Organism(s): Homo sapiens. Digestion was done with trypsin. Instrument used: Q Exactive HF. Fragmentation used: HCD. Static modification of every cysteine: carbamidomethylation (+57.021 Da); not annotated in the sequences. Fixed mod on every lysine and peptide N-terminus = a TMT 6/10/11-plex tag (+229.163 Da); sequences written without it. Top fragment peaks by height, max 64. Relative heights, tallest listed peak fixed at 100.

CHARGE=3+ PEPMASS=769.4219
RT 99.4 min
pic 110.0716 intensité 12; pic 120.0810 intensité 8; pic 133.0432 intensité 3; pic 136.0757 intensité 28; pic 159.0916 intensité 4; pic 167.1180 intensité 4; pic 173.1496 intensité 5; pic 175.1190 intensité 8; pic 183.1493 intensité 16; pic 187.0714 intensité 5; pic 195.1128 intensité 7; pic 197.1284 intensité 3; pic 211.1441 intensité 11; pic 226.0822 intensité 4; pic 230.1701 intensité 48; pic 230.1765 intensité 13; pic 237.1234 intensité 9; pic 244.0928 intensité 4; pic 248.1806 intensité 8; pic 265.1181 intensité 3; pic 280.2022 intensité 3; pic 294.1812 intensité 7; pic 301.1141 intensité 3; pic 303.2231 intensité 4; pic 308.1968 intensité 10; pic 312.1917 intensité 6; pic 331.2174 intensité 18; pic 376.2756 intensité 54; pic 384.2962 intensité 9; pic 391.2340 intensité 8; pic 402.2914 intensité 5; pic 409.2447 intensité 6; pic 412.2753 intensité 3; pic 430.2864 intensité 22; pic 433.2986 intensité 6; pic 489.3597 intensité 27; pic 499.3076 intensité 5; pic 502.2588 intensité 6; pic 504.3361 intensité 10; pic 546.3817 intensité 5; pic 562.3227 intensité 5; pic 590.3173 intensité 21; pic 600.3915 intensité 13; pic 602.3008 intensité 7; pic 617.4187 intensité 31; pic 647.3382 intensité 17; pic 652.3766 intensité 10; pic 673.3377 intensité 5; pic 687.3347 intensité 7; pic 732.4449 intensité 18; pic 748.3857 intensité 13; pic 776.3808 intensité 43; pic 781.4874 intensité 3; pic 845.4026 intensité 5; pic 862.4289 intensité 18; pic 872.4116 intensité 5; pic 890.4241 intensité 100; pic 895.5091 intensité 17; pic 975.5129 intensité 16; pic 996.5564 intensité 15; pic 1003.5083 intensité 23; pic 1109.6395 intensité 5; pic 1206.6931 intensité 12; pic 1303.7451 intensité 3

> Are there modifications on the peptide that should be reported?
No reportable modification.

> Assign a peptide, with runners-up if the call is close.
TVCGENLPPLTYDQLK
Probability correct: 99%

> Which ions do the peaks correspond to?
133.0432 [imm(C(cam))], 136.0757 [imm(Y)], 167.1180 [PP-CO internal], 183.1493 [LP-CO internal], 187.0714 [GE internal], 195.1128 [PP internal], 211.1441 [LP internal], 226.0822 [EN-H2O internal], 230.1701 [tag ion], 237.1234 [TY-CO internal], 244.0928 [EN internal], 265.1181 [TY internal], 294.1812 [PLT-H2O internal], 301.1141 [GEN internal], 303.2231 [a1], 308.1968 [LPP internal], 312.1917 [PLT internal], 331.2174 [b1], 376.2756 [y1], 402.2914 [a2], 409.2447 [PPLT internal], 412.2753 [b2-H2O], 430.2864 [b2], 489.3597 [y2], 562.3227 [a3], 590.3173 [b3], 600.3915 [y3-NH3], 617.4187 [y3], 647.3382 [b4], 652.3766 [y9²⁺], 687.3347 [PPLTYD internal], 732.4449 [y4], 748.3857 [a5], 776.3808 [b5], 862.4289 [a6], 872.4116 [b6-H2O], 890.4241 [b6], 895.5091 [y5], 975.5129 [a7], 996.5564 [y6], 1003.5083 [b7], 1109.6395 [y7], 1206.6931 [y8], 1303.7451 [y9]